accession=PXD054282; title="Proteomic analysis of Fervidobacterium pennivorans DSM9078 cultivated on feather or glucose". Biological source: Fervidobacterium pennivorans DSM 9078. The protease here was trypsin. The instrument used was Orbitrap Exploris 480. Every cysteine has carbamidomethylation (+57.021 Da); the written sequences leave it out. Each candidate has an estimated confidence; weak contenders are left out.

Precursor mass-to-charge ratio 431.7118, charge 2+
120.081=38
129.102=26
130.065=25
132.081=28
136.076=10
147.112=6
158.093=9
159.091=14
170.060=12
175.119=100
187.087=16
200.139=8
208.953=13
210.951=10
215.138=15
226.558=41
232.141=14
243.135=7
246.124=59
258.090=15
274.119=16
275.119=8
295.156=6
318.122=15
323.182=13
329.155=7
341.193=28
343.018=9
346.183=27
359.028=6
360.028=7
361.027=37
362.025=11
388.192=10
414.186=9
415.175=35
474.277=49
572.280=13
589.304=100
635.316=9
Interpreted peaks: 158.09 -> y1-NH3, 159.09 -> immonium W, 175.12 -> y1, 232.14 -> y2, 246.12 -> a2, 274.12 -> b2, 295.16 -> y5++, 329.16 -> y3-NH3, 346.18 -> y3, 388.19 -> y6++, 474.28 -> y4, 572.28 -> y5-NH3, 589.30 -> y5
Sequence: SWDKNGR (0.99)
Elemental formula: C36H55N13O12
Theoretical neutral mass: 861.4093 Da
Error: -0.3 ppm
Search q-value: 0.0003
Protein match: ABC-type dipeptide transport system, periplasmic component (Ferpe_1837, H9UEE5)
Residues: 387-393
Species: Fervidobacterium pennivorans
Observed mass: 861.409 Da
Specificity: one end was not made by the enzyme
Order not shown by the fragments: none